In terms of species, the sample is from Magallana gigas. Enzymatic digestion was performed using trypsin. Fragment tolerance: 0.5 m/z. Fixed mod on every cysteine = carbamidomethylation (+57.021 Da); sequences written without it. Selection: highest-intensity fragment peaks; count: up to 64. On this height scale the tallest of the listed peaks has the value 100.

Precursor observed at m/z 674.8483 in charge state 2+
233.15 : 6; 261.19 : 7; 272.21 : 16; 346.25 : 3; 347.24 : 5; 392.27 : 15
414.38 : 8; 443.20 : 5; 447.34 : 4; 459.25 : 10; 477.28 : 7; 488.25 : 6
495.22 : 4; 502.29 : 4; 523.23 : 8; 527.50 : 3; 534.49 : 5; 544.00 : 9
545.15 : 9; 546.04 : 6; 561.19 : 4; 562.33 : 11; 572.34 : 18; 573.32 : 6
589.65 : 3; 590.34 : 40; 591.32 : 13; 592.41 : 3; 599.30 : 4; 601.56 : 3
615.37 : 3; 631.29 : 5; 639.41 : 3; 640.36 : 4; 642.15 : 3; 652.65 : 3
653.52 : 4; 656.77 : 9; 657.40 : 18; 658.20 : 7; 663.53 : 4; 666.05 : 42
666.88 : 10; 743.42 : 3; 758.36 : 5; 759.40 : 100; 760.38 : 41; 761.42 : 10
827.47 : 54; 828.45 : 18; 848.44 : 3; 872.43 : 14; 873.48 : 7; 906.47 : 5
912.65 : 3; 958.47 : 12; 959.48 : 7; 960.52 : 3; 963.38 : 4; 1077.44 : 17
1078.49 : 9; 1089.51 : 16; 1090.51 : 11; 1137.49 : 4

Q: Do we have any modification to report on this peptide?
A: Modifications to report: none.

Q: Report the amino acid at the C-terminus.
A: Residue: arginine (R).

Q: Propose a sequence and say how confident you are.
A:
1) FDTLLPQFDPR - 0.99

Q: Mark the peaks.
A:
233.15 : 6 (n/a); 261.19 : 7 (n/a); 272.21 : 16 (y2); 346.25 : 3 (b3-H2O); 347.24 : 5 (n/a); 392.27 : 15 (n/a)
414.38 : 8 (n/a); 443.20 : 5 (n/a); 447.34 : 4 (n/a); 459.25 : 10 (b4-H2O); 477.28 : 7 (b4); 488.25 : 6 (n/a)
495.22 : 4 (n/a); 502.29 : 4 (n/a); 523.23 : 8 (n/a); 527.50 : 3 (n/a); 534.49 : 5 (n/a); 544.00 : 9 (y9++)
545.15 : 9 (n/a); 546.04 : 6 (n/a); 561.19 : 4 (n/a); 562.33 : 11 (a5); 572.34 : 18 (b5-H2O); 573.32 : 6 (b5-H2O iso1)
589.65 : 3 (n/a); 590.34 : 40 (b5); 591.32 : 13 (b5 iso1); 592.41 : 3 (n/a); 599.30 : 4 (n/a); 601.56 : 3 (n/a)
615.37 : 3 (n/a); 631.29 : 5 (n/a); 639.41 : 3 (n/a); 640.36 : 4 (n/a); 642.15 : 3 (n/a); 652.65 : 3 (n/a)
653.52 : 4 (n/a); 656.77 : 9 (n/a); 657.40 : 18 (n/a); 658.20 : 7 (n/a); 663.53 : 4 (n/a); 666.05 : 42 (p-H2O++)
666.88 : 10 (n/a); 743.42 : 3 (n/a); 758.36 : 5 (n/a); 759.40 : 100 (y6); 760.38 : 41 (y6 iso1); 761.42 : 10 (n/a)
827.47 : 54 (n/a); 828.45 : 18 (n/a); 848.44 : 3 (n/a); 872.43 : 14 (y7); 873.48 : 7 (y7 iso1); 906.47 : 5 (n/a)
912.65 : 3 (n/a); 958.47 : 12 (n/a); 959.48 : 7 (n/a); 960.52 : 3 (n/a); 963.38 : 4 (n/a); 1077.44 : 17 (b9)
1078.49 : 9 (b9 iso1); 1089.51 : 16 (n/a); 1090.51 : 11 (n/a); 1137.49 : 4 (n/a)

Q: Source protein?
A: Allene oxide synthase-lipoxygenase protein (A0A8W8M8L2), residues 117 to 127; the same sequence is also encoded elsewhere (other genes: 1).

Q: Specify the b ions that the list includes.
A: b4, b5 and b9.

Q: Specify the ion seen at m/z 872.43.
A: At m/z 872.43 the ion is y7, which denotes the last 7 residues (LPQFDPR), charge 1+.